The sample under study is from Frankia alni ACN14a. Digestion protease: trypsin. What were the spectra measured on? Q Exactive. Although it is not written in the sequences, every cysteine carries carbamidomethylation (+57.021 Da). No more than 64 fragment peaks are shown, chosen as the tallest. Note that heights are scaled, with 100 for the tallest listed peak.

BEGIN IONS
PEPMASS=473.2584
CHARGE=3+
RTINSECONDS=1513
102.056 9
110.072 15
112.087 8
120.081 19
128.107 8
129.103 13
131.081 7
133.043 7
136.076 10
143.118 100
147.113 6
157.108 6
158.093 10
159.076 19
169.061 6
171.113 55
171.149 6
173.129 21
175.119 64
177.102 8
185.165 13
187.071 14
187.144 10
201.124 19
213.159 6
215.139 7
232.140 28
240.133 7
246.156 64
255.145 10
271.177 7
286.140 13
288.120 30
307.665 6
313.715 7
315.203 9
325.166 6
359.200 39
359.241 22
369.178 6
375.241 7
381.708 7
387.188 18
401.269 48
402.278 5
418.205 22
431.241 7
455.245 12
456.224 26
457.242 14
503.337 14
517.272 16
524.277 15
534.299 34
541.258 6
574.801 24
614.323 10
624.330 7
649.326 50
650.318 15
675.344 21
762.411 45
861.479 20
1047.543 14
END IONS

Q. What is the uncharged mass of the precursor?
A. The expression (m/z − 1.00728) × 3 evaluates to 1416.753 Da.

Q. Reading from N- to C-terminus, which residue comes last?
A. R (arginine).

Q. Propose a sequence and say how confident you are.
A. {"AVVTGEVLN(deam)GSSKR": 0.99}

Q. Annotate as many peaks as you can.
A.
* 143.118 = a2
* 175.119 = y1
* 171.113 = b2
* 649.326 = y6
* 762.411 = y7
* 534.299 = y5
* 288.120 = TGE internal
* 574.801 = y11^2
* 173.129 = VT-28 internal
* 861.479 = y8
* 201.124 = VT internal
* 159.076 = TG internal
* 387.188 = VTGE internal
* 517.272 = y5-17
* 524.277 = y10^2
* 1047.543 = y10
* 187.071 = GE internal
* 286.140 = GEV internal
* 185.165 = VL-28 internal
* 158.093 = y1-17
* 102.056 = Imm-E
* 112.087 = Imm-R-17
* 624.330 = y12^2
* 431.241 = y8^2
* 131.081 = TG-28 internal
* 381.708 = y7^2
* 157.108 = y1-18
* 169.061 = GE-18 internal
* 213.159 = VL internal
* 325.166 = y6^2

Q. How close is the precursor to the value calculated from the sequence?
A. Calculated m/z: 473.2597; error: -2.7 ppm.